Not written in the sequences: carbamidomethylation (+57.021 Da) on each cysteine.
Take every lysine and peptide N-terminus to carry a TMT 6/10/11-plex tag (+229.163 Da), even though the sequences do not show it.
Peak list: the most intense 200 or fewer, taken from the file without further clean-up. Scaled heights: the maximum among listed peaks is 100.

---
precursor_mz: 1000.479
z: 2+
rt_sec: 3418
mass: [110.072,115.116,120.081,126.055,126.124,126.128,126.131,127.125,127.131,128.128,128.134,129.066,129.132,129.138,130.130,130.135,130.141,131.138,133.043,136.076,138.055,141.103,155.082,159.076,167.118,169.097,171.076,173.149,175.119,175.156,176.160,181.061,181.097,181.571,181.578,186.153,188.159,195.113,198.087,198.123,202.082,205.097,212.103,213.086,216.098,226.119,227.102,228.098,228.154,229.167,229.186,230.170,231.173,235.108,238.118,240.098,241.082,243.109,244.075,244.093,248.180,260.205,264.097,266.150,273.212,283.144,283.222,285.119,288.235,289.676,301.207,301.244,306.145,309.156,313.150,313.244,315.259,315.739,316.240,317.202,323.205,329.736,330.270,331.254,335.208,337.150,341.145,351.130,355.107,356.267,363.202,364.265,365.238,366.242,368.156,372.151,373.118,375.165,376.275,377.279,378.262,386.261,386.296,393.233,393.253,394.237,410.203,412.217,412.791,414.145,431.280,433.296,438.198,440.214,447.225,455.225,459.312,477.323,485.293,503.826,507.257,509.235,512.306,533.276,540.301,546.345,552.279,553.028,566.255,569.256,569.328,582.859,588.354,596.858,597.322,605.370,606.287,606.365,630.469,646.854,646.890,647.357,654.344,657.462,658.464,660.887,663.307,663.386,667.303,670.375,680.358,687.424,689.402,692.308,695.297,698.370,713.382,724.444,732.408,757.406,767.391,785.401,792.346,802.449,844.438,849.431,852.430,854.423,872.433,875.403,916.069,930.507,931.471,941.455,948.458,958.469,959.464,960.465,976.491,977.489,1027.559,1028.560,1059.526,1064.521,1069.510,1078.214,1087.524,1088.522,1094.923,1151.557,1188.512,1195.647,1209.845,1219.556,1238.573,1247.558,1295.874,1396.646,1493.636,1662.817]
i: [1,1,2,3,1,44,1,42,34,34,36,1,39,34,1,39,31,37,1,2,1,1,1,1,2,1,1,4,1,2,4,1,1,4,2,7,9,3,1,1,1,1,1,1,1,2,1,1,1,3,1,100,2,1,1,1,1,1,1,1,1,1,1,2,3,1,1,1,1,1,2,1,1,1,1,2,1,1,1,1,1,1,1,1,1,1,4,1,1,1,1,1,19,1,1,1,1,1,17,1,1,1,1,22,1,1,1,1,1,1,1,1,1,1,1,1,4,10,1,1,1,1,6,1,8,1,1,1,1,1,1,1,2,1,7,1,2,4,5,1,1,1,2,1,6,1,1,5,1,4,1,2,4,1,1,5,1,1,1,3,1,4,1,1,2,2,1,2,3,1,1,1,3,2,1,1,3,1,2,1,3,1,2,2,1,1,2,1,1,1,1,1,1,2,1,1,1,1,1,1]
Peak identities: {"376.275": "y1 +K", "477.323": "y2 +T", "606.365": "y3 +E", "393.233": "b1 +Y", "540.301": "b2 +F", "597.322": "b3 +G", "698.370": "b4 +T", "785.401": "b5 +S", "872.433": "b6 +S", "959.464": "b7 +S", "1087.524": "b8 +Q", "1247.558": "b9 +C", "459.312": "y2-18", "588.354": "y3-18", "689.402": "y4-64", "849.431": "y5-64", "977.489": "y6-64", "1064.521": "y7-64", "1151.557": "y8-64", "1396.646": "y11-64", "680.358": "b4-18", "767.391": "b5-18", "854.423": "b6-18", "941.455": "b7-18", "1069.510": "b8-18", "365.238": "a1", "512.306": "a2", "569.328": "a3", "670.375": "a4", "757.406": "a5", "844.438": "a6", "931.471": "a7", "1059.526": "a8", "1219.556": "a9", "306.145": "int FGT", "120.081": "F immonium", "133.043": "C(cam) immonium", "136.076": "Y immonium", "230.170": "tag ion", "126.124": "reporter ion", "126.128": "reporter ion", "126.131": "reporter ion", "127.125": "reporter ion", "127.131": "reporter ion", "128.128": "reporter ion", "128.134": "reporter ion", "129.132": "reporter ion", "129.138": "reporter ion", "130.130": "reporter ion", "130.135": "reporter ion", "130.141": "reporter ion", "131.138": "reporter ion", "231.173": "tag ion M+1", "366.242": "a1 M+1", "377.279": "y1 M+1", "394.237": "b1 M+1", "960.465": "b7 M+1", "1088.522": "b8 M+1"}
Best match: YFGTSSSQCM(+15.99)ETK [almost certain, 99%]
Mods: oxidation on M10; Elemental formula: C79[13C]8H136N18[15N]2O29S2; Bonds covered: 12 of 12; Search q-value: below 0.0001; Protein match: Zinc transporter ZIP12 (Slc39a12, Q5FWH7); Species: Mus musculus; Precursor neutral mass: 1998.943 Da; Order not fixed by the main ion series: none

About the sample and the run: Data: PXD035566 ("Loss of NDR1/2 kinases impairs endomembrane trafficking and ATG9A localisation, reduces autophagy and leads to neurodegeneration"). Organism: Mus musculus. Protein digestion was performed with trypsin. Mass spectrometer Orbitrap Eclipse, fragmentation HCD.